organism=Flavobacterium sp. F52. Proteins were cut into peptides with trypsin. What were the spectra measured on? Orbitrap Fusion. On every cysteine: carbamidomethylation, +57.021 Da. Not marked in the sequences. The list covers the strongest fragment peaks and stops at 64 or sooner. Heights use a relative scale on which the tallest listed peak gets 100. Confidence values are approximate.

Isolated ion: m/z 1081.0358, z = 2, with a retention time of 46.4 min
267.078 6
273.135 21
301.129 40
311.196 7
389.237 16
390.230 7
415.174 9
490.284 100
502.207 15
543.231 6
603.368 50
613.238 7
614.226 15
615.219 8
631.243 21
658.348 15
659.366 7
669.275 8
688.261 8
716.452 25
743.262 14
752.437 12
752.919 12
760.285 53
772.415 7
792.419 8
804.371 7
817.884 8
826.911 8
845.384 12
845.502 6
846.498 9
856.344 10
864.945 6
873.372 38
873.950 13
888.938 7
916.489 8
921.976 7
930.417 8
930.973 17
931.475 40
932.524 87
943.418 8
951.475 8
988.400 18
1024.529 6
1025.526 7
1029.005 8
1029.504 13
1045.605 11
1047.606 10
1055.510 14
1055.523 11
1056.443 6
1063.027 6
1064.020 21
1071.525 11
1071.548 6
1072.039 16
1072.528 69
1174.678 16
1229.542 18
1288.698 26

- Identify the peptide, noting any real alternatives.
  {"NWNSEEIDQISELITELK": 0.99}

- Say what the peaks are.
  389.237 -> y3, 490.284 -> y4, 603.368 -> y5, 716.452 -> y6, 845.502 -> y7, 932.524 -> y8, 1045.605 -> y9, 1288.698 -> y11, 873.950 -> y15 2+, 930.973 -> y16 2+, 301.129 -> b2, 415.174 -> b3, 502.207 -> b4, 631.243 -> b5, 760.285 -> b6, 873.372 -> b7, 988.400 -> b8, 1229.542 -> b10, 864.945 -> y15-H2O 2+, 921.976 -> y16-H2O 2+, 613.238 -> b5-H2O, 614.226 -> b5-NH3, 743.262 -> b6-NH3, 856.344 -> b7-NH3, 273.135 -> a2, 1072.039 -> p-H2O 2+, 1072.528 -> p-NH3 2+

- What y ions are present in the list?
  y3, y4, y5, y6, y7, y8, y9, y11, y15 and y16.

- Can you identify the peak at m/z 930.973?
  The annotation at m/z 930.973 is y16 2+, which stands for the last 16 residues (NSEEIDQISELITELK), charge 2+.